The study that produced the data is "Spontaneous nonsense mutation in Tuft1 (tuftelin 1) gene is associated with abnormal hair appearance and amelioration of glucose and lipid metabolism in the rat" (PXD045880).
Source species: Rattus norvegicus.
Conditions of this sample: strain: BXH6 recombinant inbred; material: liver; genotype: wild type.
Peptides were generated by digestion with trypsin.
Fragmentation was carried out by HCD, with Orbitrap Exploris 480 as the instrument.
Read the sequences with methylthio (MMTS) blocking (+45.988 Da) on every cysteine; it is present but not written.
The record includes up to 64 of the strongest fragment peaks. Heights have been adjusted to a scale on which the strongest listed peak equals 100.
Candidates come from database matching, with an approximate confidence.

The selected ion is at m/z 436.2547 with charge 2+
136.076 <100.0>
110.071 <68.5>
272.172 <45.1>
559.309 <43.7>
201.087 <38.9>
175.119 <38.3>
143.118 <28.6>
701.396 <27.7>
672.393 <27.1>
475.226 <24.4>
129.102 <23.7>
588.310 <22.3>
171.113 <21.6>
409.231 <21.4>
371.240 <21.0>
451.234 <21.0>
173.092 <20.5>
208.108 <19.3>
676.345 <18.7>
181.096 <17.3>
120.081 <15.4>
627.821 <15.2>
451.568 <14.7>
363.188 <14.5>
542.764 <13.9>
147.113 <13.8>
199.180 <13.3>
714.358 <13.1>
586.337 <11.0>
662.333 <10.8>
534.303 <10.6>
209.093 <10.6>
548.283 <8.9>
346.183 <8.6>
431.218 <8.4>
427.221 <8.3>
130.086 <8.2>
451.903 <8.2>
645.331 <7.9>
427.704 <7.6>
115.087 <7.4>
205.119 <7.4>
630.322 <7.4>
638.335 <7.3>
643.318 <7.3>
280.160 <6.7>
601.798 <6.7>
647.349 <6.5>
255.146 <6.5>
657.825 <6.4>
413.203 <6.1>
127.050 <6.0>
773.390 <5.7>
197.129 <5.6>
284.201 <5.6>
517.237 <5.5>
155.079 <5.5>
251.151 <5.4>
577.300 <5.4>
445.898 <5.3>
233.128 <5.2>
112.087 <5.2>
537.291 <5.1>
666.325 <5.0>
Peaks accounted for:
- 175.119: y1
- 143.118: a2
- 701.396: y6
- 475.226: y4
- 588.310: y5
- 171.113: b2
- 346.183: y3
- 112.087: imm R-NH3
Suggested sequence: AVLIEGNR (prob. 98%)
Monoisotopic mass: 870.4923 Da; Precursor mass error: +2.9 ppm; Explained intensity: 17%; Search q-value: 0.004; Protein match: Ankyrin repeat domain 27 (Ankrd27, A0A8I5ZNY3); Protein's organism: Rattus norvegicus; Measured neutral mass: 870.495 Da